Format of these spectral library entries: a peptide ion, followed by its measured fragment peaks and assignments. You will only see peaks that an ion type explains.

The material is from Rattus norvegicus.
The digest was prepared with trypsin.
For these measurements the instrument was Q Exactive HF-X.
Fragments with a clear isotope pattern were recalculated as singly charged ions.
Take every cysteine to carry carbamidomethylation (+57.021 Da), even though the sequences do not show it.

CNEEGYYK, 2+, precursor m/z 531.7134
102.056 263 Imm-E
129.102 736 y1-18
130.086 514 y1-17
133.043 521 a1
136.076 999 Imm-Y
147.113 910 y1
310.175 406 y2
387.095 51 b3-17
641.295 72 y5-18
659.301 114 y5
788.347 148 y6
902.388 54 y7
Estimated confidence: 0.99

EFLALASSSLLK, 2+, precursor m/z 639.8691
102.056 72 a1
120.081 545 Imm-F
129.102 208 y1-18
130.086 106 y1-17
147.113 270 y1
157.134 214 internal LA-28
173.129 48 internal SL-28
185.129 229 internal LA
199.181 66 internal LL-28
201.124 83 internal SL
227.176 38 internal LL
233.166 105 internal FL-28
249.123 999 a2
259.108 199 b2-18
260.198 187 y2
261.157 50 internal FL
277.118 779 b2
372.191 644 b3-18
373.280 83 y3
375.186 53 internal SSSL
390.205 214 b3
443.230 205 b4-18
460.311 116 y4
461.235 67 b4
547.344 116 y5
634.382 370 y6
705.414 680 y7
818.499 496 y8
889.532 540 y9
1002.636 168 y10
Estimated confidence: 0.99

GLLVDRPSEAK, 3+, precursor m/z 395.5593
101.109 31 Imm-K
102.056 43 Imm-E
129.102 614 y1-18
130.087 290 y1-17
143.118 999 a2
147.113 391 y1
171.113 184 b2
185.093 54 internal PS
185.165 224 internal LV-28
200.140 52 y2-18
201.124 24 y2-17
213.162 32 internal LV
218.150 269 y2
329.185 22 y3-18
335.193 37 y6-18^2+
371.207 38 internal VDR
442.241 22 y8-18^2+
484.291 40 internal LVDR
513.271 29 y5-18
531.281 45 y5
687.380 53 y6
785.386 24 y7-17
802.407 218 y7
901.474 299 y8
1014.563 173 y9
Estimated confidence: 0.99

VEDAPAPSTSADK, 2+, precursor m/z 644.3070
102.055 79 Imm-E
129.102 59 y1-18
130.086 32 y1-17
141.102 106 internal AP-28
147.113 63 y1
159.075 38 internal SA
169.097 153 internal AP
185.093 33 internal PS
187.072 34 internal DA
201.123 598 a2
229.118 442 b2
245.076 113 internal ED
262.140 41 y2
268.127 69 internal PST-18
286.142 56 internal PST
316.113 75 internal EDA
333.178 31 y3
344.146 742 b3
387.188 58 a4
415.182 55 b4
420.208 98 y4
444.207 34 internal PSTSA
512.231 45 b5
521.257 86 y5
559.237 159 internal PSTSAD
608.286 71 y6
687.332 81 y7-18
705.342 999 y7
776.378 162 y8
855.416 59 y9-18
873.431 929 y9
944.473 107 y10
1059.496 180 y11
Estimated confidence: 0.99

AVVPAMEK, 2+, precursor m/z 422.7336
102.056 166 Imm-E
104.054 71 Imm-M
129.102 595 y1-18
130.086 280 y1-17
143.118 999 a2
147.113 575 y1
171.113 669 b2
258.147 197 y2-18
276.156 143 y2
300.136 171 internal PAM
407.195 203 y3
429.180 165 internal PAME
478.233 156 y4
575.288 571 y5
674.355 188 y6
Estimated confidence: 0.99